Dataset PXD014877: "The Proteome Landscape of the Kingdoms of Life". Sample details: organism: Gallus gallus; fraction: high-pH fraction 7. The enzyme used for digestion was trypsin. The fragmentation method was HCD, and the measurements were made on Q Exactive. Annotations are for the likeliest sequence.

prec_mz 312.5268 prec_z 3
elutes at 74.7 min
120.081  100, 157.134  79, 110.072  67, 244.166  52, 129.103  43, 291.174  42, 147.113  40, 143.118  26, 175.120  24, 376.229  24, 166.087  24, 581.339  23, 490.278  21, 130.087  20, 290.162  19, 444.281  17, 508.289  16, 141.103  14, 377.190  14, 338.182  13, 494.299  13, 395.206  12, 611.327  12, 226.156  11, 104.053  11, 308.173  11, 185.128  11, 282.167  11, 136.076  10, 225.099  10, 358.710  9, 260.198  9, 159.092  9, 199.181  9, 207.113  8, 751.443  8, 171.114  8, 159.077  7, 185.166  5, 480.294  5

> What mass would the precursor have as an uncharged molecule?
934.559 Da = 3 × (m/z − 1.00728).

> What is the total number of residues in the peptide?
Length: 9 residues.

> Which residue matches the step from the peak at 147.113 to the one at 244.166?
Observed 97.053, residue mass 97.053, matched to proline (P).

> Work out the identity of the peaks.
110.072 imm. H; 129.103 y1-H2O; 130.087 y1-NH3; 143.118 LG-CO internal; 147.113 y1; 157.134 a2; 171.114 LG internal; 185.128 b2; 225.099 HS internal; 226.156 y2-H2O; 244.166 y2; 282.167 y5-H2O^2; 290.162 b6^2; 291.174 y5^2; 308.173 GLH internal; 338.182 LHS internal; 376.229 y7^2; 395.206 GLHS internal; 444.281 y4; 581.339 y5; 751.443 y7

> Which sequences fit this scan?
ALGLHSLPK, probability 0.99

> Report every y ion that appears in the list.
y1, y2, y4, y5 and y7.

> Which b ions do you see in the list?
b2 and b6.

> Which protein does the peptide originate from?
MAX gene-associated protein (MGA, A0A8V0ZDP0, Gallus gallus), residues 2556 to 2564.

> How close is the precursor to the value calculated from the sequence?
Theoretical m/z 312.5273; mass error -1.5 ppm.